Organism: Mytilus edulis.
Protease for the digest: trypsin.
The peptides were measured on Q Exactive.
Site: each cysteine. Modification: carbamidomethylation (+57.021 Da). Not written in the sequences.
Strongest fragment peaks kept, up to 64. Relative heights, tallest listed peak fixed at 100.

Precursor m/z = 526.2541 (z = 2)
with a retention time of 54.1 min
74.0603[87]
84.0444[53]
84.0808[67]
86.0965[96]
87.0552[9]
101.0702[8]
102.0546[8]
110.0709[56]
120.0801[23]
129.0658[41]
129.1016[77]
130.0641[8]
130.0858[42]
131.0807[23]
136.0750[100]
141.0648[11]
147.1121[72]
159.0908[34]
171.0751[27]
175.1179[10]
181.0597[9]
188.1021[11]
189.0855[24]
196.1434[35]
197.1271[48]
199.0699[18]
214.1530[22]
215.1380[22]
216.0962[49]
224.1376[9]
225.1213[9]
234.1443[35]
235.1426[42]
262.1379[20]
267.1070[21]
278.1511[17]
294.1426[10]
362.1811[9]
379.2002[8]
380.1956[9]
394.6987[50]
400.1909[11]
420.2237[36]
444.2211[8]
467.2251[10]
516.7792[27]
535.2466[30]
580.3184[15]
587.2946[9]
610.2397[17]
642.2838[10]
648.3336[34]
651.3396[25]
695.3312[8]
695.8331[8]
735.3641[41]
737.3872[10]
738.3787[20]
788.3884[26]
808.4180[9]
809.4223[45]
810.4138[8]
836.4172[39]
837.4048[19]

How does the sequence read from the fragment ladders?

Precursor neutral mass is 1050.494 Da (m/z 526.2541, charge state 2+).

Series: y; read from: C-terminus; start: water plus a proton (19.018):
y1 147.1121: +128.0943 = K
y2 234.1443: +87.0322 = S
y3 420.2237: +186.0794 = W
y4 535.2466: +115.0229 = D
y5 648.3336: +113.0870 = L/I
y6 735.3641: +87.0305 = S
y7 836.4172: +101.0531 = T
From the last y ion up to MH+: 215.08 = a gap consistent with N + T, or Q + S

Combined: [215.08 Da]TSLDWSK. These steps give only the mass of each gap. Leu and Ile weigh the same, so both are written L.

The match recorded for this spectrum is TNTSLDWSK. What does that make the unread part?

Gap 215.08 -> TN (215.091)
Its calculated mass is 1050.498 Da, and the precursor gives 1050.494.

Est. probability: 0.99
Fragment assignments:
  74.0603 a1+
  84.0808 imm. K-NH3
  86.0965 imm. L/I
  87.0552 imm. N
  129.1016 y1-H2O+
  130.0858 y1-NH3+
  147.1121 y1+
  159.0908 imm. W
  188.1021 a2+
  199.0699 b2-NH3+
  216.0962 b2+
  234.1443 y2+
  420.2237 y3+
  535.2466 y4+
  648.3336 y5+
  735.3641 y6+
  836.4172 y7+